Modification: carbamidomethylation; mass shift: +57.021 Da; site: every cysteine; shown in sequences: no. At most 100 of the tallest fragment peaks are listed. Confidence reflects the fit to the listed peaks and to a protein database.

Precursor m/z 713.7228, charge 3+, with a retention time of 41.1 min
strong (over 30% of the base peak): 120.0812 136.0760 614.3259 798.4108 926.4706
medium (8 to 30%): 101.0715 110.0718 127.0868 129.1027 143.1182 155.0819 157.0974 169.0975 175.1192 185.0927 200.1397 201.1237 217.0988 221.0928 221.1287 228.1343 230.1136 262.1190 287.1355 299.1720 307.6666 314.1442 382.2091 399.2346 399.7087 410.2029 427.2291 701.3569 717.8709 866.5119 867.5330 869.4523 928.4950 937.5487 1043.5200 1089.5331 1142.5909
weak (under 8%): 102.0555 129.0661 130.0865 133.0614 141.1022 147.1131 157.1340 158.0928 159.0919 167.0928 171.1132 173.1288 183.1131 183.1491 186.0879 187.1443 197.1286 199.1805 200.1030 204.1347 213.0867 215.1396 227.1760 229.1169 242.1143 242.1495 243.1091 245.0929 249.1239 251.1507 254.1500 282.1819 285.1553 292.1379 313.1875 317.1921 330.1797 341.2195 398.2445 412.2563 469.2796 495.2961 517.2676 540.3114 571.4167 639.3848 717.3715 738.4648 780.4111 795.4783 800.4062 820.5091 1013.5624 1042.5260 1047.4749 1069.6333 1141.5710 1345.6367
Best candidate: AGANIIVVGAAIYGAPSPAEAAR - confident
Mods: none; Cleavages seen: 18 of 22; Precursor neutral mass: 2138.147 Da; Residues whose order the peaks leave open: A1-G2, V8-G9, A19-E20
Fragment ions: y8 at 798.4108; imm Y at 136.0760; y10 at 926.4706; y6 at 614.3259; y1 at 175.1192; internal-NI-CO at 200.1397; y11 at 1089.5331; y6 2+ at 307.6666; internal-NI at 228.1343; b11 at 937.5487; internal-YG at 221.0928; y7 at 701.3569; b5 at 427.2291; internal-PS at 185.0927; a2 at 101.0715; internal-AP at 169.0975; internal-VG at 157.0974; b10 at 866.5119; y9 at 869.4523; internal-VG-CO at 129.1027; y8 2+ at 399.7087; internal-ANI at 299.1720; a5 at 399.2346; b4 at 314.1442; b5-NH3 at 410.2029; y3 at 317.1921; b3 at 200.1030; internal-AN at 186.0879; internal-II-CO at 199.1805; b7 at 639.3848; internal-AP-CO at 141.1022; b9 at 795.4783; b6 at 540.3114; internal-NII at 341.2195; b2 at 129.0661; internal-GAAI at 313.1875; y5 at 517.2676; imm E at 102.0555; internal-GAN at 243.1091; y1-NH3 at 158.0928; internal-ANII at 412.2563; internal-II at 227.1760

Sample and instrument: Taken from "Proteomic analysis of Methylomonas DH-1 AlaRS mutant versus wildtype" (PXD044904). Biological source: Methylomonas sp. Experimental condition: strain: DH-1; material: cells; medium: nitrate mineral salts medium with 20% methane. The protease used was trypsin. Instrument = Q Exactive Plus; fragmentation = HCD.